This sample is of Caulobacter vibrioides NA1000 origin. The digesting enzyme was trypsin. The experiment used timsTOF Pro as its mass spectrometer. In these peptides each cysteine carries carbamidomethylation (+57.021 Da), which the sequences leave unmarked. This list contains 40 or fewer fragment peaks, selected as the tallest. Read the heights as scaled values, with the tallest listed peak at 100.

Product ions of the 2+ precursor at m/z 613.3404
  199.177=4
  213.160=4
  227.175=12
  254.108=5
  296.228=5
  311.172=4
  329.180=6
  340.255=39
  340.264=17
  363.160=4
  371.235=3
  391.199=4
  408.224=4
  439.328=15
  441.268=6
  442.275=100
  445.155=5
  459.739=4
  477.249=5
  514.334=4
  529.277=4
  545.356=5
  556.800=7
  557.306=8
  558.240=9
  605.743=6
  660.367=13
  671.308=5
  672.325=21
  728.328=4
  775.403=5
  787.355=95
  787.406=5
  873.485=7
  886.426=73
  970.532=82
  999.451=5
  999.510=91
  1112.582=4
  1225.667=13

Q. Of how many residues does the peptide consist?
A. It has 11 residues.

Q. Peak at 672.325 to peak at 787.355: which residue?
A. Between the peaks lies a gap of 115.030, matching aspartate (D), for which the residue mass is 115.027.

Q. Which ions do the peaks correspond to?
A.
  199.177 a2
  213.160 internal IV
  227.175 b2
  340.255 b3
  439.328 b4
  441.268 internal LIVD
  442.275 y4
  445.155 internal VDDD
  556.800 y10++
  557.306 y5
  672.325 y6
  787.355 y7
  886.426 y8
  999.510 y9
  1112.582 y10

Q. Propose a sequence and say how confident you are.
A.
1) ILIVDDDPGIR (confident)

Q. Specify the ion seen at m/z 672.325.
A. The ion at m/z 672.325 is y6, corresponding to the last 6 residues (DDPGIR), charge 1+.

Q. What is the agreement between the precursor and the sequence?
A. The calculated m/z comes out at 613.3430, for an error of -4.2 ppm.

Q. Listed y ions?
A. y4, y5, y6, y7, y8, y9 and y10.